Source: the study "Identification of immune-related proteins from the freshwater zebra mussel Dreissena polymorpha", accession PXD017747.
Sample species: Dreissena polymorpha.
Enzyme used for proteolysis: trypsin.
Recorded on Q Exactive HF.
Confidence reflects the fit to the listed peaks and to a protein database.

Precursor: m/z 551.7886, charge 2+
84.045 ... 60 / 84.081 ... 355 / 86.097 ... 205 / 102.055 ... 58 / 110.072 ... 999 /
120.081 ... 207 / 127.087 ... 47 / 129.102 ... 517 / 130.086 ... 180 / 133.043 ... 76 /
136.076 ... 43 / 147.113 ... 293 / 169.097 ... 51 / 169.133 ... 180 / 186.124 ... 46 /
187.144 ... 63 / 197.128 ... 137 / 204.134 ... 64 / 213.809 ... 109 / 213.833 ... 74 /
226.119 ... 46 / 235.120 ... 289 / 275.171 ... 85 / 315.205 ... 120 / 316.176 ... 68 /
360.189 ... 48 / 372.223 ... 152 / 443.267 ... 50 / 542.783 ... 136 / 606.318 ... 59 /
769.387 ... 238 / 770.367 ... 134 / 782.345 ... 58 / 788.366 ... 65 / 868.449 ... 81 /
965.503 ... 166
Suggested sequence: HPVYYAGPAK (99%)
PTMs: none; Elemental formula: C53H75N13O13; Intensity explained: 79%; Bond coverage: 8 of 9; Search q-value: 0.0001; Precursor neutral mass: 1101.563 Da; Order taken from the database: P8-A9
Matched peaks: y_1 147.113 | y_3 315.205 | y_4 372.223 | y_5 443.267 | y_6 606.318 | y_7 769.387 | y_8 868.449 | y_9 965.503 | b_2 235.120 | b_7 788.366 | y_1-18 129.102 | y_1-17 130.086 | b_3-18 316.176 | b_7-18 770.367 | precursor-18^2 542.783 | int PA 169.097 | int PV-28 169.133 | int PV 197.128 | int AGP 226.119 | int PVY 360.189 | Imm-K-17 84.081 | Imm-H 110.072 | Imm-Y 136.076